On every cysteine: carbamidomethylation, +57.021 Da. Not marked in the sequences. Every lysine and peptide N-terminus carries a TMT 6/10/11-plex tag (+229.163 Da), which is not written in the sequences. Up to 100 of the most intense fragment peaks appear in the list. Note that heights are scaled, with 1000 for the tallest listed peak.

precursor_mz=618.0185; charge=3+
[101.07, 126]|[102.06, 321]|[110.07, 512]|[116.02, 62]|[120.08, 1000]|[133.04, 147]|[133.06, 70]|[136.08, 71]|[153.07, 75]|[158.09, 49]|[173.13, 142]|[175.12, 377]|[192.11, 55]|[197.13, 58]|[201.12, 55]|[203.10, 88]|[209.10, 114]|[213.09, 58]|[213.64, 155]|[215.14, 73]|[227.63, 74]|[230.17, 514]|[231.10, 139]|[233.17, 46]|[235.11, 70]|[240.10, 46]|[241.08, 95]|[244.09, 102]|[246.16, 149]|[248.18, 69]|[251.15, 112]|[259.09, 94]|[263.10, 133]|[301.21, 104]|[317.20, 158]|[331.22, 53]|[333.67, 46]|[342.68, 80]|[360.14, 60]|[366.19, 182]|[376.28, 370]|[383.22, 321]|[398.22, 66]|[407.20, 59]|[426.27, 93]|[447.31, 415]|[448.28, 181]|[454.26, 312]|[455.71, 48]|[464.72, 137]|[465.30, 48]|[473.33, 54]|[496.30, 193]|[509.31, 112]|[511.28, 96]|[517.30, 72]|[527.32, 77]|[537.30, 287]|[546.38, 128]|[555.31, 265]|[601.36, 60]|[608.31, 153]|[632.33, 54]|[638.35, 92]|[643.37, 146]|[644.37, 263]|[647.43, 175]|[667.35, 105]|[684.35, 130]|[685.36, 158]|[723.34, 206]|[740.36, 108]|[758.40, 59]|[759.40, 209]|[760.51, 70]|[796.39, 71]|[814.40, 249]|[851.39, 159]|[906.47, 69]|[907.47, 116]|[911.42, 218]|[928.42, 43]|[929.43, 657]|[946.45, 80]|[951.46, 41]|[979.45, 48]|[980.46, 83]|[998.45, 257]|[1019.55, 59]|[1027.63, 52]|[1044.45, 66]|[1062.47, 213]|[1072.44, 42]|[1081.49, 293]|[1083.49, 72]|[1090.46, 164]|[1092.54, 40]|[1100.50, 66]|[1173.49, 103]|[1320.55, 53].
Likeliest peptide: AFCDQQLLTVAK, 99%
PTMs: only the fixed ones | Calculated mass: 1851.0330 Da | Error: +0.4 ppm | Explained intensity: 27% | Bonds covered: 11 of 11 | Organism: Homo sapiens
Peaks accounted for: 120.08 imm F, 230.17 intact tag, 447.31 y2, 376.28 y1, 723.34 b4, 448.28 b2, 647.43 y4, 851.39 b5, 608.31 b3, 133.04 imm C(cam), 546.38 y3, 101.07 imm Q, 301.21 b1, 760.51 y5, 979.45 b6, 951.46 a6, 1092.54 b7

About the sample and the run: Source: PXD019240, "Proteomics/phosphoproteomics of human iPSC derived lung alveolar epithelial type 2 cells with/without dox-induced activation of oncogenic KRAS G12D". Sample organism: Homo sapiens. Conditions of this sample: strain: iPSC line with NKX2-1 GFP and SFTPC tdTomato reporters; material: iPSC-derived alveolar epithelial type 2 cells; genotype: doxycycline-inducible KRAS G12D in AAVS1; extract: whole proteome; tmt mix: doxycycline vs vehicle. The digestion used trypsin. The experiment used Q Exactive HF-X as its mass spectrometer. Fragments with a clear isotope pattern were recalculated as singly charged ions.